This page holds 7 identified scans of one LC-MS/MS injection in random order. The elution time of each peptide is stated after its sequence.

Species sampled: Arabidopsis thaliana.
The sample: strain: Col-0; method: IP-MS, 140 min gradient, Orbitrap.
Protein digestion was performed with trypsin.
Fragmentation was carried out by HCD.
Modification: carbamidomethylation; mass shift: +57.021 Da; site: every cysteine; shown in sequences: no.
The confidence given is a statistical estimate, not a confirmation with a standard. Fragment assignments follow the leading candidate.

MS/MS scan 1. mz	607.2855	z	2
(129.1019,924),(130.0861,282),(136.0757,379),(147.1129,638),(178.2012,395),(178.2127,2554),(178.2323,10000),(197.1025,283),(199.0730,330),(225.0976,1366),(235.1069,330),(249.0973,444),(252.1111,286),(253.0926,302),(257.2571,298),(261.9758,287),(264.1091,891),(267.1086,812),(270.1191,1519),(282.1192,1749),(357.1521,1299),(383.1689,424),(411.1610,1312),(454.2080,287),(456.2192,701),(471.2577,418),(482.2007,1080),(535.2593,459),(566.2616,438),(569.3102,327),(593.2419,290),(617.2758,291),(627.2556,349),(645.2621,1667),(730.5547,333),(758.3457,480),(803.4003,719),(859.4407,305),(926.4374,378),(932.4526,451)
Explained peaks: b(3)+ 282.1192, b(6)+ 645.2621, y(2)+ 270.1191, b(4)+ 411.1610, y(3)+ 357.1521, b(5)+ 482.2007, b(3)-H2O+ 264.1091, y(7)+ 803.4003, y(4)+ 456.2192, b(7)+ 758.3457, y(9)++ 535.2593, y(8)+ 932.4526, a(4)+ 383.1689, Y immonium 136.0757, b(9)-H2O+ 926.4374, b(6)-H2O+ 627.2556, y(5)+ 569.3102, y(2)-NH3+ 253.0926, y(2)-H2O+ 252.1111
Peptide candidates:
- SGHEAYIVSHN - firm
Eluted at 15.8 min

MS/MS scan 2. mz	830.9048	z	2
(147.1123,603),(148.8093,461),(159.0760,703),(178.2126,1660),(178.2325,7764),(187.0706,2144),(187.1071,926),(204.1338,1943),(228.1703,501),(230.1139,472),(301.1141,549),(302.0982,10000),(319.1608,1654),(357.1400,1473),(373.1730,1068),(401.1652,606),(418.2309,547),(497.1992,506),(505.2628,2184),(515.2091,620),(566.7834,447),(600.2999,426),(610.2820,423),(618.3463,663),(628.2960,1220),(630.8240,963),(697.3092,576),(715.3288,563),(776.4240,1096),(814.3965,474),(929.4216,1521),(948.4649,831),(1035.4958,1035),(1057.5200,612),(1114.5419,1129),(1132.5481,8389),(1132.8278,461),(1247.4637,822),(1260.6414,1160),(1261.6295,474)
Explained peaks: b(3)+ 302.0982, y(12)+ 1132.5481, y(5)+ 505.2628, b(2)+ 187.0706, y(2)+ 204.1338, y(3)+ 319.1608, internal-PSGD 357.1400, y(13)+ 1260.6414, y(12)-H2O+ 1114.5419, y(8)+ 776.4240, a(4)+ 373.1730, y(11)+ 1035.4958, y(13)++ 630.8240, y(2)-NH3+ 187.1071, y(10)+ 948.4649, a(2)+ 159.0760, y(6)+ 618.3463, internal-PSGDSA 515.2091, b(4)+ 401.1652, y(1)+ 147.1123, y(4)+ 418.2309, internal-VK 228.1703, y(12)++ 566.7834
Peptide candidates:
- DADVKPSGDSALSVDGK - firm
Eluted at 33.3 min

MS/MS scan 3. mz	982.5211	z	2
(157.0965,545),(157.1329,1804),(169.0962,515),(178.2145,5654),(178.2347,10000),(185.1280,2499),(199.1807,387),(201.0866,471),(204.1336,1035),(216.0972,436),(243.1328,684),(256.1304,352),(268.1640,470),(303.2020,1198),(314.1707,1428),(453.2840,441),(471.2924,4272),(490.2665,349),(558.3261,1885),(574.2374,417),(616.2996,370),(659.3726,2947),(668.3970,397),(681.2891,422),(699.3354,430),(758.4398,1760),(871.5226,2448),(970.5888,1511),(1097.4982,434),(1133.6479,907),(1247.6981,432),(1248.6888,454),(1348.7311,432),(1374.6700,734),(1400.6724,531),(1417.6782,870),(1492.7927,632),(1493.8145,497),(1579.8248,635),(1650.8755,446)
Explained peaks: y(5)+ 471.2924, y(7)+ 659.3726, b(2)+ 185.1280, y(9)+ 871.5226, y(6)+ 558.3261, a(2)+ 157.1329, y(8)+ 758.4398, y(10)+ 970.5888, b(3)+ 314.1707, y(3)+ 303.2020, y(2)+ 204.1336, y(11)+ 1133.6479, internal-LE 243.1328, y(16)+ 1579.8248, y(15)+ 1492.7927, internal-VG 157.0965, internal-PA 169.0962, internal-EA 201.0866, internal-PAV 268.1640, y(17)+ 1650.8755, internal-TN 216.0972, y(12)+ 1247.6981, y(13)+ 1348.7311, b(8)-H2O+ 699.3354, b(7)+ 616.2996, internal-SPA 256.1304, internal-NYVL 490.2665
Peptide candidates:
- ALEASGSTNYVLVTSPAVGK - firm
Eluted at 79.4 min

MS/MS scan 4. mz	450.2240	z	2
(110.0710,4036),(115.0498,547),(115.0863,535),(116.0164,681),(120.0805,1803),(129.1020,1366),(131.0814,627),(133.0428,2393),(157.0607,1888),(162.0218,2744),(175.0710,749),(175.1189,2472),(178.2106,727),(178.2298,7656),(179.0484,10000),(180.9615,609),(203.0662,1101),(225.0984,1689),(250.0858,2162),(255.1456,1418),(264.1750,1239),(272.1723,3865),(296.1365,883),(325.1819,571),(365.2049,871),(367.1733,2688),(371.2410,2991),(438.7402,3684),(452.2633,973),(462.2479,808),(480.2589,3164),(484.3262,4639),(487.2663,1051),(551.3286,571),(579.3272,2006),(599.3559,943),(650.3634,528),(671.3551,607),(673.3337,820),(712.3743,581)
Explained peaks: y(1)+ 179.0484, H immonium 110.0710, b(5)+ 480.2589, b(4)+ 367.1733, C(cam) immonium 133.0428, y(2)+ 250.0858, b(6)+ 579.3272, b(2)+ 225.0984, a(5)+ 452.2633, b(3)+ 296.1365, b(5)-H2O+ 462.2479, a(6)+ 551.3286, b(7)+ 650.3634
Peptide candidates:
- HSAALVAAC - firm
Eluted at 20.7 min

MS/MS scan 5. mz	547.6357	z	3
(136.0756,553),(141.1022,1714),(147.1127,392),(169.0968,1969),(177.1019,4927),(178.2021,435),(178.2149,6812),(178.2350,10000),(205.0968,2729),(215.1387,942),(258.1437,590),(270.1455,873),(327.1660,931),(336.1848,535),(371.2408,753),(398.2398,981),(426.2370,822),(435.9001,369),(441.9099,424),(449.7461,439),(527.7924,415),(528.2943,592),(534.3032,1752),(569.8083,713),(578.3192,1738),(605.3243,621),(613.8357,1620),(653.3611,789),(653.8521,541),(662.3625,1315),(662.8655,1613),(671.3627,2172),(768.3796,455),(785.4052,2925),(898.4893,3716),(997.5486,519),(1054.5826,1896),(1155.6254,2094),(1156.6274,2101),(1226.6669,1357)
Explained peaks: a(2)+ 177.1019, y(7)+ 898.4893, y(6)+ 785.4052, b(2)+ 205.0968, y(5)+ 671.3627, y(10)+ isotope 1156.6274, y(10)+ 1155.6254, internal-PA 169.0968, y(9)+ 1054.5826, y(4)+ 534.3032, y(10)++ 578.3192, internal-PA-CO 141.1022, y(11)++ 613.8357, y(12)++ isotope 662.8655, y(11)+ 1226.6669, y(12)++ 662.3625, y(2)+ 215.1387, internal-PATG 327.1660, internal-PAT 270.1455, internal-PATGV 426.2370, y(12)-H2O++ 653.3611, y(3)+ 371.2408, y(10)-NH3++ 569.8083, y(11)-NH3++ 605.3243, internal-TGV 258.1437, Y immonium 136.0756, y(12)-NH3++ 653.8521, y(5)++ 336.1848, y(8)+ 997.5486, y(6)-NH3+ 768.3796, y(7)++ 449.7461, y(12)+++ 441.9099, y(9)++ 527.7924
Peptide candidates:
- GFLPATGVLNHYRPV - firm
Eluted at 90.5 min

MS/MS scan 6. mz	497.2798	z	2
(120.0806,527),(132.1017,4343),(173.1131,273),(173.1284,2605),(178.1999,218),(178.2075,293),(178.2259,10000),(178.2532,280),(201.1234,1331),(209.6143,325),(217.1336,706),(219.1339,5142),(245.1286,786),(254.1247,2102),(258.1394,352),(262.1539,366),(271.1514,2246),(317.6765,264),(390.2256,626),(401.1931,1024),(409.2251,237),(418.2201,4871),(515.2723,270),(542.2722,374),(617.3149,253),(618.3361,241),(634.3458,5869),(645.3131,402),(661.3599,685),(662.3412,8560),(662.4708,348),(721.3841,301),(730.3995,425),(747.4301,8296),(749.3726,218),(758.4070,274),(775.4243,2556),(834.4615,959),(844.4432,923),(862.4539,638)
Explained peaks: b(5)+ 662.3412, a(6)+ 747.4301, a(5)+ 634.3458, y(2)+ 219.1339, b(3)+ 418.2201, y(1)+ 132.1017, b(6)+ 775.4243, b(2)+ 271.1514, b(2)-NH3+ 254.1247, y(2)-H2O+ 201.1234, b(3)-NH3+ 401.1931, a(7)+ 834.4615, b(7)-H2O+ 844.4432, internal-FP 245.1286, internal-FP-CO 217.1336, b(7)+ 862.4539, a(3)+ 390.2256, F immonium 120.0806, b(5)-NH3+ 645.3131, b(4)++ 258.1394, b(4)+ 515.2723
Peptide candidates:
- NRFPFLSL - firm
Eluted at 113.6 min

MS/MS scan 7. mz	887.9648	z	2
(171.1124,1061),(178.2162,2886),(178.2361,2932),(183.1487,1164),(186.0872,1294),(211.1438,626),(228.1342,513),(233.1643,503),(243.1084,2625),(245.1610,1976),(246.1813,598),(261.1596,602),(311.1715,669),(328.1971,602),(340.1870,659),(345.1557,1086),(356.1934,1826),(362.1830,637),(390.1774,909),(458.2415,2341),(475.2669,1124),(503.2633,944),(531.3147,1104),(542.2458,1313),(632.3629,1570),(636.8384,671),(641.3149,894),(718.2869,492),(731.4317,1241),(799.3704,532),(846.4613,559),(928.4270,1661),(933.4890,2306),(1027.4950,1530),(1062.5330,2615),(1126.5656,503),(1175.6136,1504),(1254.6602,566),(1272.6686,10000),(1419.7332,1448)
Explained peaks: y(12)+ 1272.6686, internal-GGQ 243.1084, y(10)+ 1062.5330, y(9)-H2O++ 458.2415, y(9)+ 933.4890, b(4)+ 356.1934, y(6)+ 632.3629, y(11)+ 1175.6136, y(13)+ 1419.7332, internal-PIESD 542.2458, internal-GQ 186.0872, y(7)+ 731.4317, internal-PI-CO 183.1487, a(5)+ 475.2669, y(5)+ 531.3147, b(2)+ 171.1124, b(5)+ 503.2633, internal-GGQF 390.1774, internal-PIESDV 641.3149, y(12)++ 636.8384, internal-PIE 340.1870, internal-PI 211.1438, a(4)+ 328.1971, y(2)+ 246.1813, y(12)-H2O+ 1254.6602, y(8)+ 846.4613, b(3)+ 228.1342
Peptide candidates:
- LGGQFPIESDVTGEVVK - firm
Eluted at 92.3 min